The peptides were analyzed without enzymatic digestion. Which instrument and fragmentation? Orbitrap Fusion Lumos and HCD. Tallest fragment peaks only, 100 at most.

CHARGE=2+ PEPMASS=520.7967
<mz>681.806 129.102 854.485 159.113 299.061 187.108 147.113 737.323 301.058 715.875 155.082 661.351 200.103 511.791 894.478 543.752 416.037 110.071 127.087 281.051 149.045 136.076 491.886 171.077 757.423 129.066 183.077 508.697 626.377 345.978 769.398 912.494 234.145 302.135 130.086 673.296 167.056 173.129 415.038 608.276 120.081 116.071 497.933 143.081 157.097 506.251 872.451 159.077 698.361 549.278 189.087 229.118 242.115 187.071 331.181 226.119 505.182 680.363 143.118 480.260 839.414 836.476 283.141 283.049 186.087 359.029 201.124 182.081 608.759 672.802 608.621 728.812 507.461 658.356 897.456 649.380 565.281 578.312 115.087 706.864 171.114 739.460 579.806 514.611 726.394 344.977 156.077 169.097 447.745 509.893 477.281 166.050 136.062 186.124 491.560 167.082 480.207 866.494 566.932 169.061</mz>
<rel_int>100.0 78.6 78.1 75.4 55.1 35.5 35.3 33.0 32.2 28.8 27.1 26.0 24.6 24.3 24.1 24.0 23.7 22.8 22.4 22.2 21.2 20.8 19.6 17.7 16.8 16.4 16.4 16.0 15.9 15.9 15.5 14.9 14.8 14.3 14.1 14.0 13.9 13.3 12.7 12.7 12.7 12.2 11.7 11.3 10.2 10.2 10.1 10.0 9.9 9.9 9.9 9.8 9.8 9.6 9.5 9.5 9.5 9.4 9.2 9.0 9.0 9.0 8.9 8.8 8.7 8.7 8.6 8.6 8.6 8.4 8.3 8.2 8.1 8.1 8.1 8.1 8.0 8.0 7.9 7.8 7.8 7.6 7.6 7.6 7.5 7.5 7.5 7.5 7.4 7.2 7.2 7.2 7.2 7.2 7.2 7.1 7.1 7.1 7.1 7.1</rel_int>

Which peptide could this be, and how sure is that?
SVDLSRVHK
Probability correct: 0.99

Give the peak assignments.
110.071 = H immonium, 129.102 = y1-H2O+, 130.086 = y1-NH3+, 147.113 = y1+, 159.113 = a2+, 169.097 = b2-H2O+, 187.108 = b2+, 302.135 = b3+, 447.745 = b8++, 477.281 = y8++, 511.791 = parent-H2O++, 626.377 = y5+, 658.356 = b6+, 739.460 = y6+, 757.423 = b7+, 836.476 = y7-H2O+, 854.485 = y7+, 894.478 = b8+

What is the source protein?
Activating signal cointegrator 1 complex subunit 2 (ASCC2, Q9H1I8), residues 552 to 560.

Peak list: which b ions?
b2, b3, b6, b7 and b8.

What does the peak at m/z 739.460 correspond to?
Identity of m/z 739.460: y6+ - the last 6 residues (LSRVHK), charge 1+.

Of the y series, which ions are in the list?
y1, y5, y6, y7 and y8.